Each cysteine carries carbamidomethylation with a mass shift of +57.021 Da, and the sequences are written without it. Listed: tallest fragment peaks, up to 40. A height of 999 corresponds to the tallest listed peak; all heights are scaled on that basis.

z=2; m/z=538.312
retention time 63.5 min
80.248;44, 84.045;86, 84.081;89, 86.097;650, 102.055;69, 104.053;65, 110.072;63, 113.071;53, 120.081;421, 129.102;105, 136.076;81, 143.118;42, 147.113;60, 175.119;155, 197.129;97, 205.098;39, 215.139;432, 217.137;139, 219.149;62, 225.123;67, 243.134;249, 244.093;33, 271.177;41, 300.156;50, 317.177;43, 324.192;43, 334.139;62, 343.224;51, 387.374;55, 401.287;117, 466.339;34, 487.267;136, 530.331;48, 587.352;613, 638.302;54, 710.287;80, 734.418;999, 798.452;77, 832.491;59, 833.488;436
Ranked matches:
  ELVFGEILR | 99%
Bonds covered: 6 of 8
Protein match: Motility associated factor glycosyltransferase family protein (FUT82_10845, A0A0B7GQG1)
Residues whose order the peaks leave open: E1-L2
Fragment assignments:
imm. E-H2O 84.05
imm. L/I 86.10
a1 102.06
imm. F 120.08
y1 175.12
internal FG 205.10
a2 215.14
b2-H2O 225.12
b2 243.13
y2-NH3 271.18
internal GEI 300.16
b3-H2O 324.19
internal FGE 334.14
y3 401.29
y4 530.33
y5 587.35
y6 734.42
y7 833.49

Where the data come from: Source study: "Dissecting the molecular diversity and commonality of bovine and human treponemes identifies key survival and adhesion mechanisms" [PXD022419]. Experimental condition: organism: Treponema phagedenis; material: cell pellet. Proteins were digested with trypsin. Acquired on Q Exactive.